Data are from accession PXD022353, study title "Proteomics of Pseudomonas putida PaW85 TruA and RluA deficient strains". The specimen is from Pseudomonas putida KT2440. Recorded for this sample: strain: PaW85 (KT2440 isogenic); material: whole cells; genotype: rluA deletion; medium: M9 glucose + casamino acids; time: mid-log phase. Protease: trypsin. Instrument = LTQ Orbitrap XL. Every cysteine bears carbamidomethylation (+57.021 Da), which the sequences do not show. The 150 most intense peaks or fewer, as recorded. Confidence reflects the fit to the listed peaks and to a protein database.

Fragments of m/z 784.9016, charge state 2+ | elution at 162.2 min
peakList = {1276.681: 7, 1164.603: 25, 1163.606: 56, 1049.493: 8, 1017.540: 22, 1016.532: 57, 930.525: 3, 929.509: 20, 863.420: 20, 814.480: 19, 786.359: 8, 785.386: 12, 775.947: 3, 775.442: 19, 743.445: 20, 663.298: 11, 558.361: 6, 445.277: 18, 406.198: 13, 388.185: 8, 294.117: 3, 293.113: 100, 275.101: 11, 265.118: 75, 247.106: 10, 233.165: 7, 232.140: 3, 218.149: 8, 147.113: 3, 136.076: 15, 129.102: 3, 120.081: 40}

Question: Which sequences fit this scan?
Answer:
1. EYIFSDAGQINLAK (0.99)

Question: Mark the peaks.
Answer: 293.113 b2+; 265.118 a2+; 1016.532 y10+; 1163.606 y11+; 120.081 F immonium; 1164.603 y11+ isotope; 1017.540 y10+ isotope; 929.509 y9+; 743.445 y7+; 814.480 y8+; 445.277 y4+; 136.076 Y immonium; 406.198 b3+; 275.101 b2-H2O+; 388.185 b3-H2O+; 218.149 y2+; 1276.681 y12+; 558.361 y5+; 294.117 b2+ isotope; 129.102 y1-H2O+; 147.113 y1+

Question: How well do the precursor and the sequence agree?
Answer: Calc. m/z 784.9014, error +0.3 ppm.

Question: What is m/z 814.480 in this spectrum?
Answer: The m/z 814.480 peak is y8+, meaning the last 8 residues (AGQINLAK), charge 1+.

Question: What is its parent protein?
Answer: ABC transporter, periplasmic binding protein (PP_1726, Q88M48), residues 282 to 295.

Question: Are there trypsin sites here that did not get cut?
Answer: No, none.